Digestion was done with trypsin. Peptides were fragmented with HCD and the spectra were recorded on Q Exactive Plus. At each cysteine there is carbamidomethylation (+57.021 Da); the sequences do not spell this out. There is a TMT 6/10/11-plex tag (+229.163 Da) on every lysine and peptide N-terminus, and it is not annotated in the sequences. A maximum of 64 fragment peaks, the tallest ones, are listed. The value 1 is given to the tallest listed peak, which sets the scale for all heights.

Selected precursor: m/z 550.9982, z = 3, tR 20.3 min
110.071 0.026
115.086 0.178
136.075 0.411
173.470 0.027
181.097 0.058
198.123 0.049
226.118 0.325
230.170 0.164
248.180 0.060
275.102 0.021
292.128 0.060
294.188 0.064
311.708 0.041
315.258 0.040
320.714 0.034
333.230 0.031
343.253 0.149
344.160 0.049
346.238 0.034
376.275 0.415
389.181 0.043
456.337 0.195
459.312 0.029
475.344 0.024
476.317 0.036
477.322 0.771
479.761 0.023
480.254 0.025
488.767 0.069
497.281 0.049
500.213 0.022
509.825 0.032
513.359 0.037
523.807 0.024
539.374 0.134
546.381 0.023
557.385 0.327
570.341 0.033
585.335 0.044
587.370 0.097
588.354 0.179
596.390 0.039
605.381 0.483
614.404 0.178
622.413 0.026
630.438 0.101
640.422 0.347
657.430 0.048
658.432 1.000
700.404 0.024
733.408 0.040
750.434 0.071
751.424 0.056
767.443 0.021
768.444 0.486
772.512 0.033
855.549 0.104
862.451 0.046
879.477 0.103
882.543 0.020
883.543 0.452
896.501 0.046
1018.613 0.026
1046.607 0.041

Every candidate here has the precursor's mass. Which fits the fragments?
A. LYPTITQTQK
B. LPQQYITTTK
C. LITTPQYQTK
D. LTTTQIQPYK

LITTPQYQTK, candidate C. In terms of matched b and y ions, the counts are 4 for A, 3 for B, 12 for C and 2 for D.

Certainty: 0.99
Identified fragments: 376.275 = y1 | 477.322 = y2 | 605.381 = y3 | 768.444 = y4 | 896.501 = y5 | 497.281 = y6 2+ | 343.253 = b1 | 456.337 = b2 | 557.385 = b3 | 658.432 = b4 | 883.543 = b6 | 1046.607 = b7 | 459.312 = y2-H2O | 587.370 = y3-H2O | 588.354 = y3-NH3 | 294.188 = y3-H2O 2+ | 750.434 = y4-H2O | 751.424 = y4-NH3 | 879.477 = y5-NH3 | 488.767 = y6-NH3 2+ | 539.374 = b3-H2O | 640.422 = b4-H2O | 315.258 = a1 | 630.438 = a4 | 855.549 = a6 | 1018.613 = a7 | 198.123 = internal PQ-CO | 226.118 = internal PQ | 292.128 = internal QY | 389.181 = internal PQY | 136.075 = Imm-Y | 230.170 = tag ion